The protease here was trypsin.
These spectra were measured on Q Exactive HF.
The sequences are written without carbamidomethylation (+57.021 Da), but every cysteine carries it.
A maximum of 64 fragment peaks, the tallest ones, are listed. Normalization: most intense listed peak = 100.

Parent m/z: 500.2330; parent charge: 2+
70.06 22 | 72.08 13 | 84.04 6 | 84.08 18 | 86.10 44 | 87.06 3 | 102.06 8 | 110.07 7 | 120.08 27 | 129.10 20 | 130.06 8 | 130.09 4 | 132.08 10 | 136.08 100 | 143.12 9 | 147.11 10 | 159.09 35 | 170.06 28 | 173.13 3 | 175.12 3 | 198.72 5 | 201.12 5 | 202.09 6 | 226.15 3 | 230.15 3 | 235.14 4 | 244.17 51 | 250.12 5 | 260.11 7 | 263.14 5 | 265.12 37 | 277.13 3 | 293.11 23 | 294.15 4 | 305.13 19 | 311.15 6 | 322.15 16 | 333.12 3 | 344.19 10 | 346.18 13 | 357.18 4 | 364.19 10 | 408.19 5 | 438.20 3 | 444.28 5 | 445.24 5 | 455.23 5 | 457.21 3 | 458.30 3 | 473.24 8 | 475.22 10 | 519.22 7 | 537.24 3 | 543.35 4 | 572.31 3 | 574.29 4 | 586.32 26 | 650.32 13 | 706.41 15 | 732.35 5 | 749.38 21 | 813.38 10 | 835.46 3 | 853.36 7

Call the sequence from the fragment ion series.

The precursor has m/z 500.2330 and charge 2+, which gives a neutral mass of 998.451 Da.

In the y series, reading runs from the C-terminus and begins at water plus a proton (19.018):
y1 147.11: +128.09 = K
y2 294.15: +147.04 = M(+15.99)
y3 408.19: +114.04 = N
y4 537.24: +129.05 = E
y5 650.32: +113.08 = L/I
y6 813.38: +163.06 = Y
Difference between MH+ and the last y ion: 186.08 = W

The spectrum matches WYLENM[Oxidation]K, whose calculated mass is 998.453 Da. Note that the steps do not separate L from I.

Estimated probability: 99%
Marked peaks:
- Imm-E-H2O, 84.04
- Imm-K-NH3, 84.08
- Imm-L/I, 86.10
- Imm-N, 87.06
- Imm-E, 102.06
- y1-H2O, 129.10
- y1-NH3, 130.09
- Imm-Y, 136.08
- y1, 147.11
- Imm-W, 159.09
- y2-CH4SO, 230.15
- y2, 294.15
- a2, 322.15
- y3-CH4SO, 344.19
- internal LEN, 357.18
- y3, 408.19
- y4-CH4SO, 473.24
- y4-H2O, 519.22
- y4, 537.24
- y5-CH4SO, 586.32
- y5, 650.32
- y6-CH4SO, 749.38
- y6, 813.38
Likely co-fragmented peptide: YEYVTVPK, 2+, precursor 499.76. Ions: y2 244.17, b2 293.11, y4 444.28, y5 543.35, y6 706.41, y7 835.46